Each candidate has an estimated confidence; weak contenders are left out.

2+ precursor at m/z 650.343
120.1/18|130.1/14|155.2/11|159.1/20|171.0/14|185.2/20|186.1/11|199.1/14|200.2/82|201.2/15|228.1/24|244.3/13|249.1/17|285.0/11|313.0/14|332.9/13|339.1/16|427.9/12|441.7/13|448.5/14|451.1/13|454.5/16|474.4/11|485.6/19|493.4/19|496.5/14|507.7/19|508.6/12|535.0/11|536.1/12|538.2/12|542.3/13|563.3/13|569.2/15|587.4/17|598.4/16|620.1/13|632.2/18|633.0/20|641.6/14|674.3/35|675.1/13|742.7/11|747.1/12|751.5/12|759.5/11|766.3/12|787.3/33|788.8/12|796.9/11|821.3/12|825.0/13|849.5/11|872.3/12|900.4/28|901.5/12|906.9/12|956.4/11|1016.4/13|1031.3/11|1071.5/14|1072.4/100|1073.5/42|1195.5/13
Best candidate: NIGDLLSSSIDR[Label:13C(6)15N(4)] (prob. 99%)
Modifications: a heavy SILAC label on R12; Molecular formula: C47[13C]6H92N12[15N]4O21; Bond coverage: 7 of 11; Species: Sus scrofa; Precursor neutral mass: 1298.671 Da; Order not fixed by the main ion series: N1-I2, S8-D11
Annotated peaks: 1072.4 is y10, 200.2 is a2, 1073.5 is y10 isotope, 674.3 is y6, 787.3 is y7, 900.4 is y8, 228.1 is b2, 185.2 is y1, 587.4 is y5, 569.2 is y5-18, 641.6 is precursor-18^2+, 675.1 is y6 isotope, 901.5 is y8 isotope, 285.0 is b3

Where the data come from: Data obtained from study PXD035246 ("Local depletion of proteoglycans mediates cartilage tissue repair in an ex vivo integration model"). Species: Sus scrofa domesticus. Recorded for this sample: material: articular cartilage explant; medium: SILAC DMEM with 10% dialyzed FBS, heavy arginine and lysine. The sample was digested using trypsin. Which instrument and fragmentation? Orbitrap Fusion Lumos and HCD. Expect fragment mass errors of up to 0.5 m/z.